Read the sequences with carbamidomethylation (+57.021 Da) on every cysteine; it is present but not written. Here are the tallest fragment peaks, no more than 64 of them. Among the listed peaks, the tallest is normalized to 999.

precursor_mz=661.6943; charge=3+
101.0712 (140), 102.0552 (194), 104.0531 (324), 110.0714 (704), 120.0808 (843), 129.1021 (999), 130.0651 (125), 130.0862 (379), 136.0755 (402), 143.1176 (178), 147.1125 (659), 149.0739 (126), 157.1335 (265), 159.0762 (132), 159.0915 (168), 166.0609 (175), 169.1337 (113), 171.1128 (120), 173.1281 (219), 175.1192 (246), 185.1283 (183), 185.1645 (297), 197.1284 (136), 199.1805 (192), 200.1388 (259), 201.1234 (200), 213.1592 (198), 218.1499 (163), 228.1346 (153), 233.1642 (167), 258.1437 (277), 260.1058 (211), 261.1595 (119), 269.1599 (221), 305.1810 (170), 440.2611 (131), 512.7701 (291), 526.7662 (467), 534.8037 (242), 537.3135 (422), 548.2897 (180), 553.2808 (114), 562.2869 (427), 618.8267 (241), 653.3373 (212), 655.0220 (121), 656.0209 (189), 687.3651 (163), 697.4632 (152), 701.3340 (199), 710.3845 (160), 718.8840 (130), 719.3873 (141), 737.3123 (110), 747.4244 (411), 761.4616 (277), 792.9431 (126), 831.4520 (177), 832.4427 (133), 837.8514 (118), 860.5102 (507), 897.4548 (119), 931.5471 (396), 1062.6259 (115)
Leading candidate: DRWKDLTHAISILESAK (0.99)
Elemental formula: C88H143N25O27; Monoisotopic mass: 1982.0585 Da; Error: +1.3 ppm; Explained intensity: 52%; Residues whose order the peaks leave open: D1-D5, L6-T7, S11-I12, L13-E14
What each peak is: imm. E at 102.0552; imm. H at 110.0714; y1-H2O+ at 129.1021; y1-NH3+ at 130.0862; y1+ at 147.1125; int(AI-CO) at 157.1335; int(SA) at 159.0762; imm. W at 159.0915; int(AI) at 185.1283; y2-H2O+ at 200.1388; y2-NH3+ at 201.1234; y2+ at 218.1499; y3+ at 305.1810; b8++ at 526.7662; y10++ at 534.8037; b9-H2O++ at 553.2808; b9++ at 562.2869; b10++ at 618.8267; b11-H2O++ at 653.3373; precursor-NH3+++ at 656.0209; b5+ at 701.3340; b12++ at 718.8840; b12++ isotope at 719.3873; y7+ at 747.4244; y8+ at 860.5102; b7-H2O+ at 897.4548; y9+ at 931.5471

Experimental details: This one is from Homo sapiens. The digesting enzyme was trypsin. Fragmentation: HCD.